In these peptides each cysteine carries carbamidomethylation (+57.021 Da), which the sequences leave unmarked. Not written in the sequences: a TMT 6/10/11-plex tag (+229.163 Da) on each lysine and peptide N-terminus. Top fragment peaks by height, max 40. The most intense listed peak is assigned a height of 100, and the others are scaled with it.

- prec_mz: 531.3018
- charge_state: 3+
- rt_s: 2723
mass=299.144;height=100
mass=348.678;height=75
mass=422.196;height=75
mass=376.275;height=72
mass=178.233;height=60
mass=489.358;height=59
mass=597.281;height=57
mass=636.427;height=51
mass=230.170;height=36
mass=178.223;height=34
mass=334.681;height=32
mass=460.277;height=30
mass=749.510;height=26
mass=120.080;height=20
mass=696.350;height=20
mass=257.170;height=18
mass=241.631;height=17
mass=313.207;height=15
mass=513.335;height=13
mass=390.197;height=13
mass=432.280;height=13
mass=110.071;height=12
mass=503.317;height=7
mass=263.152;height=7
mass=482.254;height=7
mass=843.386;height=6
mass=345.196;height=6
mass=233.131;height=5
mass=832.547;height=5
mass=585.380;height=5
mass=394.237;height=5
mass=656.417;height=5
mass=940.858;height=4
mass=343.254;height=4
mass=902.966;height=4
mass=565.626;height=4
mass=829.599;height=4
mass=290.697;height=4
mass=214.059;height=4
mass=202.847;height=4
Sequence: DHDVM(ox)LFLK
Match probability: 99%
PTMs: oxidation on M5
Formula: C67[13C]8H120N14[15N]2O19S
Calculated monoisotopic mass: 1590.8845 Da
Precursor mass error: -0.6 ppm
Bond coverage: 8 of 8
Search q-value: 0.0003
Protein: Ubiquitin carboxyl-terminal hydrolase 7 (Usp7, Q4VSI4)
Location: 683-691
Organism: Rattus norvegicus
Ion assignments: b3++ 299.144; b4++ 348.678; b5++ 422.196; y1 376.275; y2 489.358; b3 597.281; y3 636.427; whole tag 230.170; y4 749.510; F immonium 120.080; b4 696.350; b2++ 241.631; H immonium 110.071; b2 482.254; b5 843.386; b1 345.196; y5-CH4SO 832.547

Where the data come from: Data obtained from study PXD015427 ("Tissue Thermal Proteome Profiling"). The sample derives from Rattus norvegicus. The protease used was trypsin. Acquisition: HCD on Q Exactive.